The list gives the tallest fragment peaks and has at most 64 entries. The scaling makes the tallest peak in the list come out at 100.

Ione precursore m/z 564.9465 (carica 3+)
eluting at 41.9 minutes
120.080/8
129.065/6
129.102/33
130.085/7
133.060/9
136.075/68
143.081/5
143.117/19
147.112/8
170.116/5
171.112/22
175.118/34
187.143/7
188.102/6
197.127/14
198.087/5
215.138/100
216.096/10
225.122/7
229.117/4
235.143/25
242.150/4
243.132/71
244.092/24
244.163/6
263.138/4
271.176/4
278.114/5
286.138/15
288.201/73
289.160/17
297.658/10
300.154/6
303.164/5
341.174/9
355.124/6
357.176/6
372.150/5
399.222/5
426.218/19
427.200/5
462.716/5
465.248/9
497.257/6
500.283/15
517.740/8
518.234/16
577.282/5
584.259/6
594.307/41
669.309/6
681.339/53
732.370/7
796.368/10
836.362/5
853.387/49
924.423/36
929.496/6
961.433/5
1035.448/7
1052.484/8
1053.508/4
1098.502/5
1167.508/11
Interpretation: LELGLDQAGDSPAHNR, probability 99%
Formula: C70H113N23O26 | Share of listed intensity explained: 65% | Cleavages seen: 13 of 15 | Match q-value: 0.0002 | Protein match: DUF1015 domain-containing protein (NITMOv2_3738, A0A0K2GH05) | Position in protein: 50-65 | Species: Nitrospira moscoviensis
Labelled peaks: 129.07: int. AG; 143.12: int. LG-CO; 171.11: int. LG; 175.12: y1+; 215.14: a2+; 216.10: int. DQ-CO; 225.12: b2-H2O+; 229.12: int. LD; 243.13: b2+; 244.09: int. DQ; 286.14: int. GLD; 289.16: y2+; 297.66: y5++; 300.15: int. ELG; 341.17: y6++; 357.18: int. LDQ; 372.15: int. DQAG; 399.22: int. LGLD; 426.22: y3+; 427.20: y8++; 462.72: y9++; 497.26: y4+; 517.74: y10-H2O++; 518.23: y10-NH3++; 577.28: y5-NH3+; 584.26: y11++; 594.31: y5+; 669.31: y13++; 681.34: y6+; 796.37: y7+; 836.36: y8-NH3+; 853.39: y8+; 924.42: y9+; 1035.45: y10-NH3+; 1052.48: y10+; 1167.51: y11+

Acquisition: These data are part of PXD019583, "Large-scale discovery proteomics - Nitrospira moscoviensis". The sample derives from Nitrospira moscoviensis. Conditions of this sample: run type: fraction series; strain: M-1; genome: NZ_CP011801.1; material: cells; medium: NOB mineral salts medium with nitrite; setting: membrane bioreactor, steady state; extract: soluble protein fraction, high pH reversed-phase fractionated; fraction: high pH fraction 3. Enzyme: trypsin. The mass spectrometer used for acquisition was Q Exactive.